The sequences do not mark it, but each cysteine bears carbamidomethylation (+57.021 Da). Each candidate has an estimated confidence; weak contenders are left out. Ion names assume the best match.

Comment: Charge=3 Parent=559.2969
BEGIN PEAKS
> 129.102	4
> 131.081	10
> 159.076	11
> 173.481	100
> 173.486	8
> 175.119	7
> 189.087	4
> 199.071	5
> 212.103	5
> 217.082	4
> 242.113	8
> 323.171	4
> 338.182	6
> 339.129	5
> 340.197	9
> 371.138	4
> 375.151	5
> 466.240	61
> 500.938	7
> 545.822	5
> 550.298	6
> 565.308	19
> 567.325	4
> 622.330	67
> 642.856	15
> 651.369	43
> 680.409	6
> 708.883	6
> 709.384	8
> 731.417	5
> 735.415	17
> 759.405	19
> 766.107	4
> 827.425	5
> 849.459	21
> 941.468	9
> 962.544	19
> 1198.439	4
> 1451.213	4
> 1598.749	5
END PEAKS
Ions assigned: 131.08 = a2, 159.08 = b2, 175.12 = y1, 189.09 = int ST, 199.07 = int TD-H2O, 212.10 = int PN, 217.08 = int TD, 242.11 = b3-H2O, 338.18 = y2, 340.20 = int PNK, 375.15 = b4, 466.24 = y4, 545.82 = y10²⁺, 565.31 = y5, 567.33 = int PNKLN, 622.33 = y6, 642.86 = y12-NH3²⁺, 651.37 = y12²⁺, 680.41 = int PNKLNL, 708.88 = y13²⁺, 709.38 = y13²⁺ M+1, 735.42 = y7, 759.41 = y14²⁺, 827.43 = b8, 849.46 = y8, 941.47 = b9, 962.54 = y9
Sequence: ASTDPNKLNLGVGAYR (prob. 0.99)
Matched intensity: 71%
Cleavages seen: 12 of 15
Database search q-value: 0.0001
Protein's organism: Chlamydomonas reinhardtii
Precursor neutral mass: 1674.869 Da
Residues whose order the peaks leave open: A1-S2, P5-N6, G13-A14

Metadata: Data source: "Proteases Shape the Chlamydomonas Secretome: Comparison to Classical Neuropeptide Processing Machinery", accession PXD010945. Biological source: Chlamydomonas reinhardtii. Conditions of this sample: material: soluble secretome of mating gametes; extract: SDS-PAGE gel slice, tryptic digest. Protein digestion was performed with trypsin. Fragmentation: HCD; instrument: Orbitrap Fusion.